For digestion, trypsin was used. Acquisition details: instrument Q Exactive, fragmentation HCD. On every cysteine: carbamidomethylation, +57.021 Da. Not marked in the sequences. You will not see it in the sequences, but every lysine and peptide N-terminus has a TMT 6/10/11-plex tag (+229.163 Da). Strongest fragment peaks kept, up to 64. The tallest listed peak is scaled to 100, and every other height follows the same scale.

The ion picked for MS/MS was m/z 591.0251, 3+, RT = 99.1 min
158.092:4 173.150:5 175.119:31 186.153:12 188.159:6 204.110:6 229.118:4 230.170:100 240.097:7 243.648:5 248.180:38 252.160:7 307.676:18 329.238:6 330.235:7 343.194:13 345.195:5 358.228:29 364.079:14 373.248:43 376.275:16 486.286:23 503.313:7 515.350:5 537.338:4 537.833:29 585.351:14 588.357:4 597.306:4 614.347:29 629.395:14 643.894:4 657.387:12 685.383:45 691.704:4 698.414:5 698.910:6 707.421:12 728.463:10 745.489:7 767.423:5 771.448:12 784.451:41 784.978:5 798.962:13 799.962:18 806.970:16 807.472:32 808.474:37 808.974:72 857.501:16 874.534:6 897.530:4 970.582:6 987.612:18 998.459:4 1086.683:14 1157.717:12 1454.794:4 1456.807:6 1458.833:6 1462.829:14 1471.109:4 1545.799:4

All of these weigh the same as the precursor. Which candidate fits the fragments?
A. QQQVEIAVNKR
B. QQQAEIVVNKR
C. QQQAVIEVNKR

C: QQQAVIEVNKR. Match counts for b and y ions: 9 for A, 11 for B and 14 for C.

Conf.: almost certain, 99%
Peak identities:
y1-NH3	158.092
y1	175.119
internal EV	229.118
cleaved tag	230.170
a1	330.235
b1	358.228
y4++	373.248
b2	486.286
y2-NH3	515.350
parent-NH3+++	585.351
b3	614.347
y3-NH3	629.395
a4	657.387
b4	685.383
y10-H2O++	698.414
y10-NH3++	698.910
y10++	707.421
y4-NH3	728.463
y4	745.489
b5-NH3	767.423
b5	784.451
y5-NH3	857.501
y5	874.534
b6	897.530
y6-NH3	970.582
y6	987.612
y7	1086.683
y8	1157.717